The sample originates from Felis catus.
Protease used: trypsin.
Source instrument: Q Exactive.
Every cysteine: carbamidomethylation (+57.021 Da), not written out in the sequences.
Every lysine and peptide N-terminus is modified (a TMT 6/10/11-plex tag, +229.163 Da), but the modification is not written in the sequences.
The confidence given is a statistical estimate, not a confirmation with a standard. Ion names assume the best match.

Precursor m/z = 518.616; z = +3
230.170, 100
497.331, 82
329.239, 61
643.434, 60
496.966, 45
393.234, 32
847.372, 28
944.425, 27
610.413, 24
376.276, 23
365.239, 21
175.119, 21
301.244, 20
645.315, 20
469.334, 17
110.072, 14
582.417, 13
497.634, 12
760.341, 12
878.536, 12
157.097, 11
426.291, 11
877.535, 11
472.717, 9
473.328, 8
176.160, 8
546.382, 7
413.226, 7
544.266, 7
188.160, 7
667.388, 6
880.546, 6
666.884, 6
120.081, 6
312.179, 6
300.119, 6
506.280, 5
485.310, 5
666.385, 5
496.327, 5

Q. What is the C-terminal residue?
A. That is arginine (R).

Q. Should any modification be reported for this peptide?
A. Nope.

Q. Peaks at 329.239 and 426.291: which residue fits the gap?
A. The match is proline (P): gap 97.052, residue mass 97.053.

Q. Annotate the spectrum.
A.
mz,ion
175.12,y1 +R
312.18,y2 +H
413.23,y3 +T
544.27,y4 +M
645.32,y5 +T
760.34,y6 +D
847.37,y7 +S
944.43,y8 +P
472.72,y8^2
329.24,b1 +V
426.29,b2 +P
497.33,b3 +A
610.41,b4 +I
301.24,a1
469.33,a3
582.42,a4
300.12,int. PSD
110.07,H immonium
230.17,intact tag

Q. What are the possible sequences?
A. VPAIPSDTMTHR, 99%